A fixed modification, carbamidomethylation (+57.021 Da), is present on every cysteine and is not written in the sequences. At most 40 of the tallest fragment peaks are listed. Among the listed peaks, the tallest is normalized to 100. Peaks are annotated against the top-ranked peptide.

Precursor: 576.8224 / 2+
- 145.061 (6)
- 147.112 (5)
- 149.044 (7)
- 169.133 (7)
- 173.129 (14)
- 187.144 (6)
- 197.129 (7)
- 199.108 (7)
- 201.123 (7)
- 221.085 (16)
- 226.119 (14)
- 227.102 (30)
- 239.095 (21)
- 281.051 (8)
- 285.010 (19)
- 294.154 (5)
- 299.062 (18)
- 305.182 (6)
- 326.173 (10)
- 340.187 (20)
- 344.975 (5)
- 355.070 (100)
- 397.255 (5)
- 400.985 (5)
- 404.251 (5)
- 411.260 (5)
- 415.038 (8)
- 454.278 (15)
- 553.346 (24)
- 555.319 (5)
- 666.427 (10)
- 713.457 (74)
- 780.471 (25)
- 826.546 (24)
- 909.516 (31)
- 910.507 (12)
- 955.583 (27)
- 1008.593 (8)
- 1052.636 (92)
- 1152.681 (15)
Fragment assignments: 147.112: y1 +K | 397.255: y3 +HL | 454.278: y4 +G | 553.346: y5 +V | 666.427: y6 +I | 780.471: y7 +N | 909.516: y8 +E | 1008.593: y9 +V | 145.061: b1 +[Carbamyl]-T | 226.119: b2-H2O
First choice: [Carbamyl]-TVENIVGHLK
Assignment confidence: probable, 90%
PTMs: carbamylation on the N-terminus; Explained intensity: 20%; Bonds covered: 8 of 9; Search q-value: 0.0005; Residues whose order the peaks leave open: H8-L9

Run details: Species listed for the study: Spodoptera frugiperda and Trichoplusia ni. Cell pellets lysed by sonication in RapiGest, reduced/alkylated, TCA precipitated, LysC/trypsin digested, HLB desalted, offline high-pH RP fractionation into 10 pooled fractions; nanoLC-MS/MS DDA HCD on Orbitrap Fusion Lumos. Sample details: strain: High Five; material: cells; extract: tryptic peptides, high pH reversed-phase prefractionated; method: MaxQuant Andromeda peak list, HCD FTMS. Proteins were subjected to digestion with trypsin. Fragment peaks have been charge-reduced to 1+ wherever their charge could be determined.